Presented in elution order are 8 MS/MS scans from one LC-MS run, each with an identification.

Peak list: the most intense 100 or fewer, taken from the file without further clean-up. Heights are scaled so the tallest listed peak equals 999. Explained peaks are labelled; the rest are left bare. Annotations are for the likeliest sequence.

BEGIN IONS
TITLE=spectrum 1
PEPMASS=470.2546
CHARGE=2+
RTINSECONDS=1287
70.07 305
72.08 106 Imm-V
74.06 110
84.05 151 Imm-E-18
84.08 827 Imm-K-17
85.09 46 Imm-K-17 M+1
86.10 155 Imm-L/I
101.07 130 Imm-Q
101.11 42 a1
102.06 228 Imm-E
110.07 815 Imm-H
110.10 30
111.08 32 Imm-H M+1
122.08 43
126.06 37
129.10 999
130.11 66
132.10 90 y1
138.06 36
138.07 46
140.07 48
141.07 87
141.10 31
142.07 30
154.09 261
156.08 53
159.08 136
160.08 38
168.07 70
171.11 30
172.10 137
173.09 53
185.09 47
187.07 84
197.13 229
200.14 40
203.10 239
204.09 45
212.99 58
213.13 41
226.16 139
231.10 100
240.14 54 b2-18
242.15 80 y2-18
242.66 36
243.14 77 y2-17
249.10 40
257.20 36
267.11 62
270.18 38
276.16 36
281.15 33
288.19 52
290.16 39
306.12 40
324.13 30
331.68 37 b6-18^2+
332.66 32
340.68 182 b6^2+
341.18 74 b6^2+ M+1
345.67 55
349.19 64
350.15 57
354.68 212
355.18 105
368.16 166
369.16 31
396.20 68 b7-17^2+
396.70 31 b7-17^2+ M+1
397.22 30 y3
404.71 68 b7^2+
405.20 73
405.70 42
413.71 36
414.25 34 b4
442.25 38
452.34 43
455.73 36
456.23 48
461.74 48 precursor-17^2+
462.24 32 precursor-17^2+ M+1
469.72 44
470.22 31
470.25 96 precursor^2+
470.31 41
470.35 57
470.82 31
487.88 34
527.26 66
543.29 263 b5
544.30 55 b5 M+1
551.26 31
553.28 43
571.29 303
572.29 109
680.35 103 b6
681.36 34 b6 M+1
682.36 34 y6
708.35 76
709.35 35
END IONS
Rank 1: KEGVEHQL [firm]

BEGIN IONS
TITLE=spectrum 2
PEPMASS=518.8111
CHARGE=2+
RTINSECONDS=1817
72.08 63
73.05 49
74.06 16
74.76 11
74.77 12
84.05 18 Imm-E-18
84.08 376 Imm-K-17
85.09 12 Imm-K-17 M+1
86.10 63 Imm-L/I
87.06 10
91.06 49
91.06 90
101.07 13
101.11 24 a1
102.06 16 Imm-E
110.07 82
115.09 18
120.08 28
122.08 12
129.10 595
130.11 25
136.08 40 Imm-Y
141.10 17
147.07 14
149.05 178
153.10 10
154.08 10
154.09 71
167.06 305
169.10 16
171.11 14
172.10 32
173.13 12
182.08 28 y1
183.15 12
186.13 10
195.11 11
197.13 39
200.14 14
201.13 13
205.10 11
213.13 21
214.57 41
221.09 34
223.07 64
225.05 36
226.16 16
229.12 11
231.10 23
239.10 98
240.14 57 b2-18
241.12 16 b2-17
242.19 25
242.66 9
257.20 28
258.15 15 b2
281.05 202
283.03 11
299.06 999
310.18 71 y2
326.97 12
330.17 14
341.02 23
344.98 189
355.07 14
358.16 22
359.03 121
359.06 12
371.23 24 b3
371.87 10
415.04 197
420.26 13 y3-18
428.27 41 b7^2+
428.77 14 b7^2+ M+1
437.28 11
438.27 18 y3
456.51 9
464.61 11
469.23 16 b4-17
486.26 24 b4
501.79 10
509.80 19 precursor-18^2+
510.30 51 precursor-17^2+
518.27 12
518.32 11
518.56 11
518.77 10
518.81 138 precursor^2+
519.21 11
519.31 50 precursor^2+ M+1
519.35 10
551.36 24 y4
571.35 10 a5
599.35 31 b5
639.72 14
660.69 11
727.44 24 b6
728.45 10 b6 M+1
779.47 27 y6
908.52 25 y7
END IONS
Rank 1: KEIDIKKY [good]

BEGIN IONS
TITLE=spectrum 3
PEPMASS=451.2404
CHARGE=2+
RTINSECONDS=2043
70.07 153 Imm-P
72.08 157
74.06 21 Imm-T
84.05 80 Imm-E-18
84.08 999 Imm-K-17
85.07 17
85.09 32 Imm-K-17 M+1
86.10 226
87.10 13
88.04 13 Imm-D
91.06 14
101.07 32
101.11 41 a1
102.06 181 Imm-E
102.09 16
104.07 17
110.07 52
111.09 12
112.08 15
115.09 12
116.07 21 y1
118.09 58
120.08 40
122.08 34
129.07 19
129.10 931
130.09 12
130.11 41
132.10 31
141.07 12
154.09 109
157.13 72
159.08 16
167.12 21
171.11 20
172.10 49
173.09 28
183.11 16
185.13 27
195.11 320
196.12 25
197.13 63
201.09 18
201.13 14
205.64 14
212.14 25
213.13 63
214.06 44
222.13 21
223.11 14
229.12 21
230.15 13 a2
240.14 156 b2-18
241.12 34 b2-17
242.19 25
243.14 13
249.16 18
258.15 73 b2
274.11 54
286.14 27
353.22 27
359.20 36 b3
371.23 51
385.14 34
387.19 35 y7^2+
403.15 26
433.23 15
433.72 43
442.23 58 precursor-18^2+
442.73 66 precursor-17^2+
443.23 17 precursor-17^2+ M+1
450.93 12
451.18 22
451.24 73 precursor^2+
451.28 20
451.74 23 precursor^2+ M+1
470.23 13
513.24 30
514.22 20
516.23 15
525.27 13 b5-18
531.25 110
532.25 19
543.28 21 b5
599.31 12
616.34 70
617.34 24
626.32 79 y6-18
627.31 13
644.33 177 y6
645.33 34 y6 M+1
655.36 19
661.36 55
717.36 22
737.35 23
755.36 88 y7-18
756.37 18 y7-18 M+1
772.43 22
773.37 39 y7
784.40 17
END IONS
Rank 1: KETPSKDP [good]

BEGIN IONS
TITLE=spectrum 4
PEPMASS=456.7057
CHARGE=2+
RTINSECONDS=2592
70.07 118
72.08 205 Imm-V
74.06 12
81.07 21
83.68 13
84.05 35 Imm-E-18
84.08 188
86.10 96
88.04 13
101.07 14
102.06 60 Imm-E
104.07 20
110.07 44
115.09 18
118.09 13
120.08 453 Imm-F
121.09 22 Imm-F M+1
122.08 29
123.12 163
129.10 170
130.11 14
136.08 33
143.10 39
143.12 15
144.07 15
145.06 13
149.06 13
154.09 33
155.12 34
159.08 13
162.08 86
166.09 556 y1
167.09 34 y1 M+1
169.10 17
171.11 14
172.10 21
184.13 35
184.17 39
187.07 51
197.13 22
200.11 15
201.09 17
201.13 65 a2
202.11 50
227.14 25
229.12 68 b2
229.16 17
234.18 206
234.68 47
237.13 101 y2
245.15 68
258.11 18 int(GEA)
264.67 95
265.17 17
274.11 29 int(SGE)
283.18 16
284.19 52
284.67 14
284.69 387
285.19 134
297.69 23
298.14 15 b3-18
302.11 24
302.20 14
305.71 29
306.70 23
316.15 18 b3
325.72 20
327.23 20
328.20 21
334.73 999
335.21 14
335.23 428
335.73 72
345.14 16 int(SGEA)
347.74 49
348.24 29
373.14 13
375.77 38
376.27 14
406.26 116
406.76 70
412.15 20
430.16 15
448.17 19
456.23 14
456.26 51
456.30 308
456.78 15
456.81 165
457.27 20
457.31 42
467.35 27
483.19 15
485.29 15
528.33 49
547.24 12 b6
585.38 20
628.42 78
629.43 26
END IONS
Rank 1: VESSSGEAF [firm]

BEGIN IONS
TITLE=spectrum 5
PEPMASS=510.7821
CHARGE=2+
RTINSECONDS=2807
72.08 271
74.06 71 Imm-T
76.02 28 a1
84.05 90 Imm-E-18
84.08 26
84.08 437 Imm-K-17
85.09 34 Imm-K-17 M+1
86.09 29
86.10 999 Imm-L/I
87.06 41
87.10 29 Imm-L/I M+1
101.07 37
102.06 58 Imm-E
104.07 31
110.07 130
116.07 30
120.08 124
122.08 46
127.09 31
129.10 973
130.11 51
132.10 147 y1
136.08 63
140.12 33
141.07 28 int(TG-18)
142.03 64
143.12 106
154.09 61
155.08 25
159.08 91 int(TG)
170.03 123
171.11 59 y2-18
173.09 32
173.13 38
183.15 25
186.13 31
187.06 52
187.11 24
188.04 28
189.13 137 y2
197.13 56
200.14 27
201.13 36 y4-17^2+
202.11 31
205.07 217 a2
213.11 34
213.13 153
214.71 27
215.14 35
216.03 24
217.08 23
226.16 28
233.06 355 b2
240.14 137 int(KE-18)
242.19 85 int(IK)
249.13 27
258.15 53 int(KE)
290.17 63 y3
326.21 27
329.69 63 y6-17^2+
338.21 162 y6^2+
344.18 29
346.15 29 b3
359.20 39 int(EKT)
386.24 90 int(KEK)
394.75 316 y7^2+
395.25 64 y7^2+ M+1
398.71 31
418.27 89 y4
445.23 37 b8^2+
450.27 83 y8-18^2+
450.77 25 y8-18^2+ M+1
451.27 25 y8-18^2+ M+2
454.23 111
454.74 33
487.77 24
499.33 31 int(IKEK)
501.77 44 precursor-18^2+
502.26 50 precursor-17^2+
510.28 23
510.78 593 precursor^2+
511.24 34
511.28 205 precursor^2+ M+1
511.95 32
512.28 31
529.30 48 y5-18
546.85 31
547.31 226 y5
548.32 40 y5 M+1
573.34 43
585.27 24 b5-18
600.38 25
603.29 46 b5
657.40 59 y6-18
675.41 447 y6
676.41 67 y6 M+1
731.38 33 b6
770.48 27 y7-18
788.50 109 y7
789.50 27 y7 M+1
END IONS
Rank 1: CEIKEKTGL [good]

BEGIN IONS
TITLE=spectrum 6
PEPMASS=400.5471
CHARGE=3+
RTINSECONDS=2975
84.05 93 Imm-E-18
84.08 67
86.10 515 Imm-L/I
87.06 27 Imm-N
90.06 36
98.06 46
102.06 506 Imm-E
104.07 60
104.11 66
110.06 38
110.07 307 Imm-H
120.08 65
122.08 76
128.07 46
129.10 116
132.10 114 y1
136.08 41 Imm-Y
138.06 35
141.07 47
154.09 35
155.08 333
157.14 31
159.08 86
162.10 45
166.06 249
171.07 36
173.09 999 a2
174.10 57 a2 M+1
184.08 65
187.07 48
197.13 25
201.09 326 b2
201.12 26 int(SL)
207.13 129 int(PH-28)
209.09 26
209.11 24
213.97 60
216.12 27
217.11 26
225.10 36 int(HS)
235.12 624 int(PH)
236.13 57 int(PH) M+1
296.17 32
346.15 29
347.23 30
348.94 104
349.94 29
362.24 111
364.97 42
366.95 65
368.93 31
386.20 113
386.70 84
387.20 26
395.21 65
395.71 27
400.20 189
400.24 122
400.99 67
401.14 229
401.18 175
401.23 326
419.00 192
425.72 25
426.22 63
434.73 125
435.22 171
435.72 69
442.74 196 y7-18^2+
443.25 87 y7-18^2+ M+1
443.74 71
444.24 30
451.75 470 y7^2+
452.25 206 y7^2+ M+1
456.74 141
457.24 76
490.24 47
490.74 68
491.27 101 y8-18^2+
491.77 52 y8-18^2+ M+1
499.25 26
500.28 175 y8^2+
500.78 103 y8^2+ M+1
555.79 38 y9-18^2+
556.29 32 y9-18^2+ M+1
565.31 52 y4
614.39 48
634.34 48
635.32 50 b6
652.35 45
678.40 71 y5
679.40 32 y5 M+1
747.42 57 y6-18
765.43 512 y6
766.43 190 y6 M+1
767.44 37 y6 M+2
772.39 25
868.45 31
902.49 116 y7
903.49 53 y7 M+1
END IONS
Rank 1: AEPHSLRYNL [firm]

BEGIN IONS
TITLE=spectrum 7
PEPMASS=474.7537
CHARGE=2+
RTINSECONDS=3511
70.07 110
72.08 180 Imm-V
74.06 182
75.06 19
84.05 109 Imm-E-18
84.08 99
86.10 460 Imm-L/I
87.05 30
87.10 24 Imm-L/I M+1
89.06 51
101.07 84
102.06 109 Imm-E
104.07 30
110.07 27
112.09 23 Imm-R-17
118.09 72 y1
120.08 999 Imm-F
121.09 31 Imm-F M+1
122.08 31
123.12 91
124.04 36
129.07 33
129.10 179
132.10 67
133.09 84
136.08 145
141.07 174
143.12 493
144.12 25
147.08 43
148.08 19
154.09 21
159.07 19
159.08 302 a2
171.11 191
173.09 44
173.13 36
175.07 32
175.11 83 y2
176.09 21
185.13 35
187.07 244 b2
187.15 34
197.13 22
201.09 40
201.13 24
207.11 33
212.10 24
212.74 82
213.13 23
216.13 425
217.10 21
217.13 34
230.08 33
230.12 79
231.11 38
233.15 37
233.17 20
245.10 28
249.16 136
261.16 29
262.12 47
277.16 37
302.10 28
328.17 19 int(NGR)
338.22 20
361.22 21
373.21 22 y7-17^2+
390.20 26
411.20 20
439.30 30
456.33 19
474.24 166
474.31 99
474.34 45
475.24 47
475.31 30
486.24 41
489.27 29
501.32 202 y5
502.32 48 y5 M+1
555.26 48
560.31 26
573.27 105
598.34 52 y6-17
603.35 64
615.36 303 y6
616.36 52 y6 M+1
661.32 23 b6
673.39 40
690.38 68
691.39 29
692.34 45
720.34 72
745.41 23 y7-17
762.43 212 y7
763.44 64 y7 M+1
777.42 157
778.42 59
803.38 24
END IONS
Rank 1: GEFNGRIGV [good]

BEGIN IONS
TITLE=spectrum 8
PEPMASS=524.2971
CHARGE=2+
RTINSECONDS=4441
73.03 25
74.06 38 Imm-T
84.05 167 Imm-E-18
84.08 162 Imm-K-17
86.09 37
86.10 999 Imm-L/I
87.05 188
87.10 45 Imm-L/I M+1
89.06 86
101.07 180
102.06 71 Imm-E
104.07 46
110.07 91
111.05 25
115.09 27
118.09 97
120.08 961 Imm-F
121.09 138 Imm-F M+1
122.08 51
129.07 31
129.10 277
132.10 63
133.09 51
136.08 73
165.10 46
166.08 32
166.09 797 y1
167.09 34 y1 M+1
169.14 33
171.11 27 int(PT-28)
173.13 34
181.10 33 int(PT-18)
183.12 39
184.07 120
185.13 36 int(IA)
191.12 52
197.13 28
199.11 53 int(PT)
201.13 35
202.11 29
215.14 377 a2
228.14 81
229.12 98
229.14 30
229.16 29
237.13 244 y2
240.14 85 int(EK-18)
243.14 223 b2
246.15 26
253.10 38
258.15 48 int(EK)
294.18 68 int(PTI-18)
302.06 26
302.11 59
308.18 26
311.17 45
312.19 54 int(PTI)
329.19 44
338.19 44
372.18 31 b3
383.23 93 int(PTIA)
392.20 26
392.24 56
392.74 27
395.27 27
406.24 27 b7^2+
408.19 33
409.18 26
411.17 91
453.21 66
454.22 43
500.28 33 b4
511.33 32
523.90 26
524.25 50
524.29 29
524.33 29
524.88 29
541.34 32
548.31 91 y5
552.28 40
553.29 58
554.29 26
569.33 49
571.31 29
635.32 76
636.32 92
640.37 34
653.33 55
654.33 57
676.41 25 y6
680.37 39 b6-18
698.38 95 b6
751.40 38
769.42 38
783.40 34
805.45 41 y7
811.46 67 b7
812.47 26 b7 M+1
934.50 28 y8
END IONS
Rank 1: LEEKPTIAF [firm]

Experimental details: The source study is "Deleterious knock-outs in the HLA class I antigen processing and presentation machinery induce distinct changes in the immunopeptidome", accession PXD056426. The sample derives from Homo sapiens. The study examines how knocking out single genes of the HLA class I antigen processing and presentation machinery (B2M, TAP1, TAP2, TAPBP, IRF2, PDIA3, ERAP1, GANAB, SPPL3, CANX, CALR) in isogenic HAP1 cells changes the presented immunopeptidome compared with wild type cells. Three biological replicates per clone were immunoprecipitated for HLA-I peptides and measured by DDA and DIA, alongside shotgun proteomics. The sample: strain: HAP1; material: cultured cells; extract: HLA class I immunopeptides (W6/32 immunoprecipitation). Protease digestion: not performed. Mass spectrometer Q Exactive HF, fragmentation HCD.